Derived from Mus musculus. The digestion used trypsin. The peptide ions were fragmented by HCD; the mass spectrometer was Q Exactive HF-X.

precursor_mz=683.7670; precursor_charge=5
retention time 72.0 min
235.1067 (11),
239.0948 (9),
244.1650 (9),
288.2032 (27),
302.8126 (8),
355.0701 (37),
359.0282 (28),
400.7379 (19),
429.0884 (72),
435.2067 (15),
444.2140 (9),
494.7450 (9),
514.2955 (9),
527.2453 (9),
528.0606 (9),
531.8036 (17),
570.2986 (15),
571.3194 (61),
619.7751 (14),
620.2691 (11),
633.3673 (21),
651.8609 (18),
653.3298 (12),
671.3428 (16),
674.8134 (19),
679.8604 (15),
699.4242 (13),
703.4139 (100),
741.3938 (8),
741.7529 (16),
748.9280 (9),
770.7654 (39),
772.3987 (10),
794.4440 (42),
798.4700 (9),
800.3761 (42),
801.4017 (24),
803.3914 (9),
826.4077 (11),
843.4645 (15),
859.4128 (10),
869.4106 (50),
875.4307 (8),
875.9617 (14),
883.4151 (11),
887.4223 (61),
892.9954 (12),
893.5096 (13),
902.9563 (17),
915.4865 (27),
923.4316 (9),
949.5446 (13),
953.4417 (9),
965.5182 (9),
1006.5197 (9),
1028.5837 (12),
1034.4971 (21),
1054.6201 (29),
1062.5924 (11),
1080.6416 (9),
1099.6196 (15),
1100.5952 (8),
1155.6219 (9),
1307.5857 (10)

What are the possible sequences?
NVREATESFASDPILYRPVAVALDTKGPEIR - 99%

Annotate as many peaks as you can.
288.2032 y2, 514.2955 y4, 571.3194 y5, 699.4242 y6, 400.7379 y7^2+, 915.4865 y8, 1028.5837 y9, 1099.6196 y10, 892.9954 y16^2+, 949.5446 y17^2+, 633.3673 y17^3+, 1054.6201 y19^2+, 703.4139 y19^3+, 741.7529 y20^3+, 770.7654 y21^3+, 794.4440 y22^3+, 843.4645 y23^3+, 570.2986 b5, 671.3428 b6, 800.3761 b7, 887.4223 b8, 444.2140 b8^2+, 1034.4971 b9, 1307.5857 b12, 653.3298 b6-H2O, 869.4106 b8-H2O, 435.2067 b8-H2O^2+, 772.3987 a7, 235.1067 internal SF

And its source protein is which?
Pyruvate kinase PKM (Pkm, P52480), residues 90 to 120.

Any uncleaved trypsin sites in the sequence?
2, C-terminal to R3 and K26.